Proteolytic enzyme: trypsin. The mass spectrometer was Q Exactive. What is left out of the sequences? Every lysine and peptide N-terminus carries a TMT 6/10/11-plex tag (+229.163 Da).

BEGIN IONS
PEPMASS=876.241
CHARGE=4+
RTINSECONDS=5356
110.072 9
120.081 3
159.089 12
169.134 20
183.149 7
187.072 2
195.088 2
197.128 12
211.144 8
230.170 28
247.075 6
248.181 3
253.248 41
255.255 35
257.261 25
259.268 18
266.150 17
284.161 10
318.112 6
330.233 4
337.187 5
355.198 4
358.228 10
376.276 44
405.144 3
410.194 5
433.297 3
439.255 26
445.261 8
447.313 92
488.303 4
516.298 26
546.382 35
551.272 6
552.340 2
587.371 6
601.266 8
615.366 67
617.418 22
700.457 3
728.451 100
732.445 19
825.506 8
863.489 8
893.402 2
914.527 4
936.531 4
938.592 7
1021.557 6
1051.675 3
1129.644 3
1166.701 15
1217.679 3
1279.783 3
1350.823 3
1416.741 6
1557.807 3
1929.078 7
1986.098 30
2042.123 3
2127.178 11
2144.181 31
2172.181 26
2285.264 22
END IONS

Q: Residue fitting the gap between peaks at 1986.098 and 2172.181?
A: They sit 186.083 apart, and that matches tryptophan (W) (residue mass 186.079).

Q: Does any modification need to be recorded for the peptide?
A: Nope.

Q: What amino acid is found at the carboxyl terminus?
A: Residue: lysine (K).

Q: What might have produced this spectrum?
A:
- QSAVIPLLDLAQQQHGGWLPVSAMDAVAK (prob. 99%)

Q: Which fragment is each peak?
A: 376.276 = y1, 447.313 = y2, 546.382 = y3, 617.418 = y4, 732.445 = y5, 863.489 = y6, 1021.557 = y8, 1217.679 = y10, 358.228 = b1, 445.261 = b2, 516.298 = b3, 615.366 = b4, 728.451 = b5, 825.506 = b6, 938.592 = b7, 1051.675 = b8, 1166.701 = b9, 1279.783 = b10, 1350.823 = b11, 936.531 = b15++, 1929.078 = b16, 1986.098 = b17, 2172.181 = b18, 2285.264 = b19, 330.233 = a1, 488.303 = a3, 587.371 = a4, 700.457 = a5, 2144.181 = a18, 169.134 = PV-CO internal, 183.149 = IP-CO internal, 187.072 = DA internal, 195.088 = HG internal, 197.128 = PV internal, 211.144 = IP internal, 247.075 = MD internal, 266.150 = PVS-H2O internal, 284.161 = PVS internal, 318.112 = AMD internal, 355.198 = PVSA internal, 405.144 = SAMD internal, 439.255 = PLLD internal, 552.340 = PLLDL internal, 601.266 = PVSAMD internal, 110.072 = immonium H, 230.170 = intact tag